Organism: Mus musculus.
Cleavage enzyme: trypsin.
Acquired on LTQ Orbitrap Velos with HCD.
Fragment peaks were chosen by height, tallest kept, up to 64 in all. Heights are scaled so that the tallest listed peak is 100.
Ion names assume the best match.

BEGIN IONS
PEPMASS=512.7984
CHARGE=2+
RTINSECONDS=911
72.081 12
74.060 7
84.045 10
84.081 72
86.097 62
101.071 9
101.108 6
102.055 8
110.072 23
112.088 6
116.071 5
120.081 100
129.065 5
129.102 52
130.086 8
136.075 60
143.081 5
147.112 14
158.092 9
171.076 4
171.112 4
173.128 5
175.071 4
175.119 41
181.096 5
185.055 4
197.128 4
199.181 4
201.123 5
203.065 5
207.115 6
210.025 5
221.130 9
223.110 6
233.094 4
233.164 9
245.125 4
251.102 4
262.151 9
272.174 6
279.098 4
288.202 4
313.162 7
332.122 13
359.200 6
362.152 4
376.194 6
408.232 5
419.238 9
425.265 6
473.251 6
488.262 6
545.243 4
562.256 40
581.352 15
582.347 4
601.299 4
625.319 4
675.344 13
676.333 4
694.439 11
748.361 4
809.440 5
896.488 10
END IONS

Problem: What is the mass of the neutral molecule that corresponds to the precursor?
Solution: First m/z − 1.00728, then × 2: 1023.582 Da.

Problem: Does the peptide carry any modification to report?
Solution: No, there is none to report.

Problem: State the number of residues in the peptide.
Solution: The peptide is 9 residues long.

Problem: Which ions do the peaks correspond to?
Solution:
- 175.119: y1+ +R
- 288.202: y2+ +L
- 425.265: y3+ +H
- 581.352: y5+ +GV
- 694.439: y6+ +L
- 896.488: y8+ +SD
- 158.092: y1-NH3+
- 408.232: y3-NH3+
- 101.108: a1+
- 72.081: immonium V
- 84.081: immonium K-NH3
- 86.097: immonium L/I
- 110.072: immonium H
- 112.088: immonium R-NH3

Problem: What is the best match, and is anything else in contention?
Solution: KSDLGVHLR
Probability: 99%
Close rivals: none close

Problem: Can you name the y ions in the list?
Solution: y1, y2, y3, y5, y6 and y8.

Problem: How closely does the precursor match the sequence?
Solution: theoretical_mz=512.7985; error=-0.3 ppm.